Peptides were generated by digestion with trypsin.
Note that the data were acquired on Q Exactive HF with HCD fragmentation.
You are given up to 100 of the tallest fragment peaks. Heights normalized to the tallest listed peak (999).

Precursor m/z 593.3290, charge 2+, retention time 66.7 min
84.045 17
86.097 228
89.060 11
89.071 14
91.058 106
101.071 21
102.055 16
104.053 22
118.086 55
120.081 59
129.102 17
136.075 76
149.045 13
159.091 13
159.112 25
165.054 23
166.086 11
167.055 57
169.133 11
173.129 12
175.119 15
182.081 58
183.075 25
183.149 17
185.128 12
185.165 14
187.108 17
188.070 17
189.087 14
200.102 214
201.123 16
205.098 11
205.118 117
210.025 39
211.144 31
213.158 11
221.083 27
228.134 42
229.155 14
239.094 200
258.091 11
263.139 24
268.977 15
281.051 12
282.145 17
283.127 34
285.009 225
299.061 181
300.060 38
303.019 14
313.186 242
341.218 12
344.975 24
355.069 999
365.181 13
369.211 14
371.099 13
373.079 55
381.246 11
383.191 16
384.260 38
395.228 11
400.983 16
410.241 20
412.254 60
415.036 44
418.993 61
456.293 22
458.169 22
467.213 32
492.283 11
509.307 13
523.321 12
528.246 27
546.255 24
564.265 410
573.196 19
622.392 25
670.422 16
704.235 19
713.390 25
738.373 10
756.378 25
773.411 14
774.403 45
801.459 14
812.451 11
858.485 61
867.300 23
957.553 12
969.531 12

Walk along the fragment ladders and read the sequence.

Precursor: m/z 593.3290; charge: 2+; neutral mass: 1184.643 Da.

The y ladder begins at 19.018 (water plus a proton) and is read from the C-terminus:
y1 182.081: +163.063 = Y
y2 283.127: +101.046 = T
y4 467.213: +184.086 = possibly P + S
y5 564.265: +97.052 = P
y7 774.403: +210.138 = possibly L/I + P
From the final y ion to the full peptide (MH+): 411.25 = residues left unassigned

Beginning at a proton (1.007), read the b ions from the N-terminus:
b2 200.102: +199.095 = possibly A + Q
b3 313.186: +113.084 = L/I
b4 412.254: +99.068 = V
b5 509.307: +97.053 = P
b6 622.392: +113.085 = L/I

Sequence with mass gaps: [gap 199.095]LVPLP[gap 184.086]TY. Read L as L or I.

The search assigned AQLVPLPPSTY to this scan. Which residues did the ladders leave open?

- AQ: calculated 199.096, observed 199.095
- PS: calculated 184.085, observed 184.086
Whole peptide: calculated 1184.644 Da, measured 1184.643.

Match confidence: very strong, 99%
Fragment assignments: y1 = 182.081; y2 = 283.127; y4 = 467.213; y5 = 564.265; y7 = 774.403; b2 = 200.102; b3 = 313.186; b4 = 412.254; b5 = 509.307; b6 = 622.392; y5-H2O = 546.255; b2-NH3 = 183.075; b4-NH3 = 395.228; b5-NH3 = 492.283; a4 = 384.260; internal PPS = 282.145; internal QLV = 341.218; internal PPST = 383.191; immonium Q-NH3 = 84.045; immonium L/I = 86.097; immonium Q = 101.071; immonium Y = 136.075